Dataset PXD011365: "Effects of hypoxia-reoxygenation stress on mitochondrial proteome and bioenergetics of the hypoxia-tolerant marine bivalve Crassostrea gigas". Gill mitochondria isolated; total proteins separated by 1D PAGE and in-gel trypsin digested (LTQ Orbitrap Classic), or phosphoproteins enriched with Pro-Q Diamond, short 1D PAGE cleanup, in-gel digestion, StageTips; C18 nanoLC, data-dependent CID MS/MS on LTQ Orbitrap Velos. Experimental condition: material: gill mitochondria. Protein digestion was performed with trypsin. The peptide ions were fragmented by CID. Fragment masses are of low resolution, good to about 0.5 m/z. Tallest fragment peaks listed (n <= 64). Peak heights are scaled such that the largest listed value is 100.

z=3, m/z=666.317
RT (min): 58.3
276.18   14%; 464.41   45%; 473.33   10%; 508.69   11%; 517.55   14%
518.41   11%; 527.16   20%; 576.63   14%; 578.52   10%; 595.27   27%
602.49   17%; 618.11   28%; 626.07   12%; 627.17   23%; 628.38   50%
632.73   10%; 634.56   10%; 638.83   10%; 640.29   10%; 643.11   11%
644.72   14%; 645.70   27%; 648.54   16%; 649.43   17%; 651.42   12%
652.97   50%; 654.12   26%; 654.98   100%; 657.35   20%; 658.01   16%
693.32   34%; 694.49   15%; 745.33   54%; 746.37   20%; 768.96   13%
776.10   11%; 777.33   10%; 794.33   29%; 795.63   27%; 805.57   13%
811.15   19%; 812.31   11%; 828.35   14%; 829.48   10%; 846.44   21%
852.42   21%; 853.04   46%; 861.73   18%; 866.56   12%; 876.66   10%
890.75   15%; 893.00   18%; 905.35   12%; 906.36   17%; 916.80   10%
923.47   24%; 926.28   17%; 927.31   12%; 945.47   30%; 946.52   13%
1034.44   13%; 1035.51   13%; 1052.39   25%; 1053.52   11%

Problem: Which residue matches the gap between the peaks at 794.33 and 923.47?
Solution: Spacing 129.14 -> glutamate (E), residue mass 129.04.

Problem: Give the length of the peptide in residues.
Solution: A total of 17 residues.

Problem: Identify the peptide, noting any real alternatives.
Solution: FQIQDITVEETDNSETK
P(correct): 0.99

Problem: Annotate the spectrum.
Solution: 276.18 = b2, 464.41 = b8-H2O++ or y4, 473.33 = b8++, 602.49 = b10++, 652.97 = b11++, 693.32 = y6, 694.49 = y6 isotope, 745.33 = b6, 746.37 = b6 isotope, 794.33 = y7, 811.15 = b14++, 846.44 = b7, 866.56 = b15-H2O++, 923.47 = y8, 945.47 = b8, 946.52 = b8 isotope, 1052.39 = y9, 1053.52 = y9 isotope

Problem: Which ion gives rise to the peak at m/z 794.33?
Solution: m/z 794.33 is due to y7, that is, the last 7 residues (TDNSETK), charge 1+.

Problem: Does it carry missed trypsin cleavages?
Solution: Count: 0.

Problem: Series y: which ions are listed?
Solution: y6, y7, y8 and y9.

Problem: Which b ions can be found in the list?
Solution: b2, b6, b7, b8, b10, b11 and b14.